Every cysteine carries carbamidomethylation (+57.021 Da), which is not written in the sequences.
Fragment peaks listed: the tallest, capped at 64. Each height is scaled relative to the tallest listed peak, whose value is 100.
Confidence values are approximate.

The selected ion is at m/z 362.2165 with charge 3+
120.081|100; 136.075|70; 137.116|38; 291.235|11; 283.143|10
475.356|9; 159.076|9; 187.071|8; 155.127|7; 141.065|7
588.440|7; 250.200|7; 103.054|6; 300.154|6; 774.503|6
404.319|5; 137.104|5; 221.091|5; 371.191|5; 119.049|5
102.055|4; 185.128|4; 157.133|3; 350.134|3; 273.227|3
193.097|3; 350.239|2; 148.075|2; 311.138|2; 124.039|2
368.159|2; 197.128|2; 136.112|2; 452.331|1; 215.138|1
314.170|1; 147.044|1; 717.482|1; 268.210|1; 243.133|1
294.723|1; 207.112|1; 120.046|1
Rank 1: FYGELALK[Label:13C(6)15N(2)]K[Label:13C(6)15N(2)] (confidence 0.99)
Formula: C40[13C]12H81N7[15N]4O13
Calculated mass: 1083.6299 Da
Intensity explained: 90%
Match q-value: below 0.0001
Protein match: DNA-dependent protein kinase catalytic subunit (PRKDC, P78527)
Protein positions: 156-164
Protein's organism: Homo sapiens
Order not shown by the fragments: F1-Y2
Fragment ions:
120.081|100 (imm F); 136.075|70 (imm Y); 137.116|38 (y1-H2O); 291.235|11 (y2); 283.143|10 (a2)
475.356|9 (y4); 159.076|9 (GE-CO internal); 187.071|8 (GE internal); 155.127|7 (y1); 141.065|7 (unassigned)
588.440|7 (y5); 250.200|7 (LK[Label:13C(6)15N(2)] internal); 103.054|6 (unassigned); 300.154|6 (GEL internal); 774.503|6 (y7)
404.319|5 (y3); 137.104|5 (unassigned); 221.091|5 (YG internal); 371.191|5 (GELA internal); 119.049|5 (unassigned)
102.055|4 (imm E); 185.128|4 (LA internal); 157.133|3 (LA-CO internal); 350.134|3 (YGE internal); 273.227|3 (y2-H2O)
193.097|3 (YG-CO internal); 350.239|2 (y6-H2O 2+); 148.075|2 (unassigned); 311.138|2 (b2); 124.039|2 (unassigned)
368.159|2 (b3); 197.128|2 (unassigned); 136.112|2 (unassigned); 452.331|1 (unassigned); 215.138|1 (EL-CO internal)
314.170|1 (ELA internal); 147.044|1 (unassigned); 717.482|1 (y6); 268.210|1 (unassigned); 243.133|1 (EL internal)
294.723|1 (y5 2+); 207.112|1 (unassigned); 120.046|1 (unassigned)

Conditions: The sample derives from Homo sapiens. Conditions of this sample: strain: HEK293T; material: nuclear extract pull-down; extract: mononucleosome pull-down, in-gel digest; bait: H2AK119ub1 mononucleosome and unmodified H2A mononucleosome mixed. The protein sample was treated with trypsin for digestion. Fragmentation: HCD; instrument: Q Exactive.